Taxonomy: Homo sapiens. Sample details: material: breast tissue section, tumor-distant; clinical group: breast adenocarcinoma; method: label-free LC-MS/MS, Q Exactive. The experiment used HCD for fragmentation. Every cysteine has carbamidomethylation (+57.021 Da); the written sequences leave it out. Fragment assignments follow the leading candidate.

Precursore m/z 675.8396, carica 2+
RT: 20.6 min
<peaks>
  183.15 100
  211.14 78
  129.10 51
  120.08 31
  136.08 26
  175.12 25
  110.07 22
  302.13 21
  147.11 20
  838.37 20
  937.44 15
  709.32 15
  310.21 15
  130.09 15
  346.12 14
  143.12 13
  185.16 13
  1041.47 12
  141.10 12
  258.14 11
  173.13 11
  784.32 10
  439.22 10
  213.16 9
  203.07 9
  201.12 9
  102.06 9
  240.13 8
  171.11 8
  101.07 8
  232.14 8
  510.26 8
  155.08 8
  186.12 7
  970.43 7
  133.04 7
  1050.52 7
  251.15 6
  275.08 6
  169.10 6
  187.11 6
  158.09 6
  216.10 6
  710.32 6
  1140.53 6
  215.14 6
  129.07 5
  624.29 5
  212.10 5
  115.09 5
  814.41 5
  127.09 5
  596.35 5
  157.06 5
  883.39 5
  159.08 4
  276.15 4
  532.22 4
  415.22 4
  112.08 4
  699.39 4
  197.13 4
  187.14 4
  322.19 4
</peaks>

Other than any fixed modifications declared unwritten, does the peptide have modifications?
No, there is none to report.

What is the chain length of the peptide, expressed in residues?
12 amino acid residues.

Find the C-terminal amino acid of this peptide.
Lysine, written K.

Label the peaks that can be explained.
y1 +K at 147.11, y2 +E at 276.15, y3 +Y at 439.22, y4 +A at 510.26, y5 +N at 624.29, y6 +C at 784.32, y7 +V at 883.39, y8 +S at 970.43, y9 +A at 1041.47, y10 +V at 1140.53, b2 +PL at 211.14, b3 +V at 310.21, y1-H2O at 129.10, y1-NH3 at 130.09, y2-H2O at 258.14, a2 at 183.15, int VA-CO at 143.12, int AS at 159.08, int SV-H2O at 169.10, int VA at 171.11, int LV-CO at 185.16, int SV at 187.11, int LV at 213.16, int CN at 275.08, int CNA at 346.12, imm. E at 102.06, imm. C(cam) at 133.04, imm. Y at 136.08

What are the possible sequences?
#1 PLVASVCNAYEK (prob. 99%)

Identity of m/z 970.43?
The peak at m/z 970.43 comes from y8, that is, the last 8 residues (SVCNAYEK), charge 1+.

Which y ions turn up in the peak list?
y1, y2, y3, y4, y5, y6, y7, y8, y9 and y10.

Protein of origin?
Perilipin-1 (PLIN1, O60240), residues 49 to 60.

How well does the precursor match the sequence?
The error is -0.2 ppm relative to the theoretical m/z of 675.8397.